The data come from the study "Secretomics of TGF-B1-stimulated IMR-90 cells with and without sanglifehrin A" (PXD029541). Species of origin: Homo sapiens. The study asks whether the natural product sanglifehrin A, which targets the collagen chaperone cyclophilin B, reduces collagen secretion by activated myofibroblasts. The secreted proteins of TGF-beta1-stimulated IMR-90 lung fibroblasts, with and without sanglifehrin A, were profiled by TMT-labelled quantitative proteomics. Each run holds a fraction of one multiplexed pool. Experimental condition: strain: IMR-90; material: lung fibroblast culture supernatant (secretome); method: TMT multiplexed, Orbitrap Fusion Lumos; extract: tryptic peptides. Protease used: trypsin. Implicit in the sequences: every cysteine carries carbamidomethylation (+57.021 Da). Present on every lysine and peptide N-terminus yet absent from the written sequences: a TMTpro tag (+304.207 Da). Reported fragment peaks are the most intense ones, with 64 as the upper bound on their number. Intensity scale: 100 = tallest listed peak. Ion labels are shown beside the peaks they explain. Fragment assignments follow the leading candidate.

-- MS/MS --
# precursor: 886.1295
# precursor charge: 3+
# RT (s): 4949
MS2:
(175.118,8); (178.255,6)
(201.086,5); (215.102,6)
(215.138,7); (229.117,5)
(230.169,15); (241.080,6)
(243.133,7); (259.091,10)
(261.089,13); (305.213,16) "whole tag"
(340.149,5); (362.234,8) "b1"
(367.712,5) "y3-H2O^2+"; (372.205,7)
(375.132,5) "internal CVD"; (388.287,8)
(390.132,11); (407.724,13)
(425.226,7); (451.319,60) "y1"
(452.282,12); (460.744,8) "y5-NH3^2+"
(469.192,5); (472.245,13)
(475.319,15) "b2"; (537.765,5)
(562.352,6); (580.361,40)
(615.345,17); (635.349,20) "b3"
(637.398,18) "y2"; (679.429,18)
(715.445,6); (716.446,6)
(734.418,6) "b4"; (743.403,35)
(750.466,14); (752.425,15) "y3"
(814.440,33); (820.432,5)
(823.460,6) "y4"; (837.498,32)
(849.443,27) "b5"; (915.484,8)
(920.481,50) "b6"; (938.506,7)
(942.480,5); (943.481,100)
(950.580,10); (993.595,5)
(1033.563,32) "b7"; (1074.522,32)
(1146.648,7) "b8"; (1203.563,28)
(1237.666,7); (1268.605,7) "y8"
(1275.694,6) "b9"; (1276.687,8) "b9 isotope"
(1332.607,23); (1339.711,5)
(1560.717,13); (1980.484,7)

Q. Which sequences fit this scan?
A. GLCVDALIELSDENADWK (99%)

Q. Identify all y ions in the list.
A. y1, y2, y3, y4 and y8.

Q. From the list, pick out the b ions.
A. b1, b2, b3, b4, b5, b6, b7, b8 and b9.

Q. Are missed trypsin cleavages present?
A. No.

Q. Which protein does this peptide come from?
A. Follistatin-related protein 1 (FSTL1, Q12841), residues 195 to 212.